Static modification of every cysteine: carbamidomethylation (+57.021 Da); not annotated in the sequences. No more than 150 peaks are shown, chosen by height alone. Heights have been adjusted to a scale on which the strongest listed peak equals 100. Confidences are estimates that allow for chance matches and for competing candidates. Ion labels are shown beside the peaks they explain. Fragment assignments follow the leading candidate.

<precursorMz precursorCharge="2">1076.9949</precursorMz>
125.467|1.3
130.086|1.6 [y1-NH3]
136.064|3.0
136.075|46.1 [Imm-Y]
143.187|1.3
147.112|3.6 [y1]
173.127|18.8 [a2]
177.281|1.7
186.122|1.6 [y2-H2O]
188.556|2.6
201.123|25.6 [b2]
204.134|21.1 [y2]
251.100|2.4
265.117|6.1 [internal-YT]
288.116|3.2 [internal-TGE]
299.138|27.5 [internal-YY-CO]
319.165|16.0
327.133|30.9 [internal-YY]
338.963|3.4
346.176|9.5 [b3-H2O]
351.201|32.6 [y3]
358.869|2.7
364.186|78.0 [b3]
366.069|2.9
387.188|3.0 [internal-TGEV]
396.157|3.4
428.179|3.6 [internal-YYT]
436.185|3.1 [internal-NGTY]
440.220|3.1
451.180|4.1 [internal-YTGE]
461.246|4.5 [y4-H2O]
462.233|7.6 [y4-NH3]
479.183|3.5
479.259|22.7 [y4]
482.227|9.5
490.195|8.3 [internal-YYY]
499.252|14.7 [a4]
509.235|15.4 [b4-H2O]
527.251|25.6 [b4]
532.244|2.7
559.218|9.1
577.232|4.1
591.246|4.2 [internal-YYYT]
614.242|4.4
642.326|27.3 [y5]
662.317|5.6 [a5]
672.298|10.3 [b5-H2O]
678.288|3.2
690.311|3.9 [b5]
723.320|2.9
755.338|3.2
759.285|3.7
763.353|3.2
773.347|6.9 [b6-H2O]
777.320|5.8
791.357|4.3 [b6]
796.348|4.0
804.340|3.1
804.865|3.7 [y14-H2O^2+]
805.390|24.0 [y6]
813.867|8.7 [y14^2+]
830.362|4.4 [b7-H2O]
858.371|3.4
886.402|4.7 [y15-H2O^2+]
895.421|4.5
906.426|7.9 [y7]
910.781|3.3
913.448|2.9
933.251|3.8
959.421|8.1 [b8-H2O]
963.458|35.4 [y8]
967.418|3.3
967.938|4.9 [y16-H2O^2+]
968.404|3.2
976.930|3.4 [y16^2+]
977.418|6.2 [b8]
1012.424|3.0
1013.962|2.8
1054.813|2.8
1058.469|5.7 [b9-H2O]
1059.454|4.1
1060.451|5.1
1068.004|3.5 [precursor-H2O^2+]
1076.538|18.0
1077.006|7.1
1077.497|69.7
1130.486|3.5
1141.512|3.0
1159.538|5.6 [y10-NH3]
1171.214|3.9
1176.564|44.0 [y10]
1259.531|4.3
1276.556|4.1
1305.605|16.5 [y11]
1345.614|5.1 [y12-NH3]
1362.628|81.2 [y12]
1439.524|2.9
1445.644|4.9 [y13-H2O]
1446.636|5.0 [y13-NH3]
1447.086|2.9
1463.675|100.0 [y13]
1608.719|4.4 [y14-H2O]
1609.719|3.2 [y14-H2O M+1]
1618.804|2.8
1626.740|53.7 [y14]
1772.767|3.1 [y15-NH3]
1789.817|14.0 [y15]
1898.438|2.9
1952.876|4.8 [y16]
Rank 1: SIYYYTGEVNGTYYQFGK
Certainty: 99%
Elemental formula: C102H137N21O31
Precursor error: -1.7 ppm
Matched intensity: 78%
Backbone bonds with an ion: 15 of 17
Observed mass: 2151.975 Da
Residues the ladder does not order: S1-I2, V9-N10

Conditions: Conditions of this sample: run type: standard. Fragmentation: HCD. Material: synthetic peptides.